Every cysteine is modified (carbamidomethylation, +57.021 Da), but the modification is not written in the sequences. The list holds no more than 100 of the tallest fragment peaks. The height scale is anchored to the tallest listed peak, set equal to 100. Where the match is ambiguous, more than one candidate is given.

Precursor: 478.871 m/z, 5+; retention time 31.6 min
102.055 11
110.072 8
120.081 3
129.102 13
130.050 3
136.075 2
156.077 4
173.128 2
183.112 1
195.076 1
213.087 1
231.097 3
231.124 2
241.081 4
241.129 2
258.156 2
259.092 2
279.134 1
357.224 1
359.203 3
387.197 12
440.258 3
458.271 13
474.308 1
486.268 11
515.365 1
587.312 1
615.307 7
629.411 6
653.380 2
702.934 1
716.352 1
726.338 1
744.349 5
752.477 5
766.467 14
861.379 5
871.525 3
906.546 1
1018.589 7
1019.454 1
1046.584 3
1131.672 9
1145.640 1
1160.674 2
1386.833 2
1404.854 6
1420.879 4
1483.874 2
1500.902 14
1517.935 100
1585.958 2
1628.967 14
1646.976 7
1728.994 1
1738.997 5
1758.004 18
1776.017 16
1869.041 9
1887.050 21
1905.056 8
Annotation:
515.365	y4
629.411	y5 +N
766.467	y6 +H
1420.879	y12
1517.935	y13 +P
1646.976	y14 +E
1776.017	y15 +E
1905.056	y16 +E
258.156	b2 +TR
387.197	b3 +E
486.268	b4 +V
615.307	b5 +E
744.349	b6 +E
1500.902	y13-NH3
1628.967	y14-H2O
1758.004	y15-H2O
1887.050	y16-H2O
241.129	b2-NH3
726.338	b6-H2O
359.203	a3
458.271	a4
587.312	a5
716.352	a6
231.097	int(EE-CO)
241.081	int(EE-H2O)
259.092	int(EE)
357.224	int(LRS)
102.055	immonium E
110.072	immonium H
Ranking:
- TREVEEEPGLRSLKHNKRVL - almost certain, 99%
Modifications: none
Molecular formula: C102H176N34O32
Calculated mass: 2389.3190 Da
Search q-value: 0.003
Source protein: Hypoxia up-regulated protein 1 (Hyou1, Q9JKR6)
Residues: 450-469
Species: Mus musculus
Observed mass: 2389.319 Da
Order not fixed by the main ion series: T1-R2, G9-K14, K17-L20

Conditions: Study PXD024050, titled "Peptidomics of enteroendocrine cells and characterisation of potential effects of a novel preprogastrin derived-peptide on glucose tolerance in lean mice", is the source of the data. Derived from Mus musculus. Prep note: protease digestion skipped. Instrument of acquisition: Q Exactive.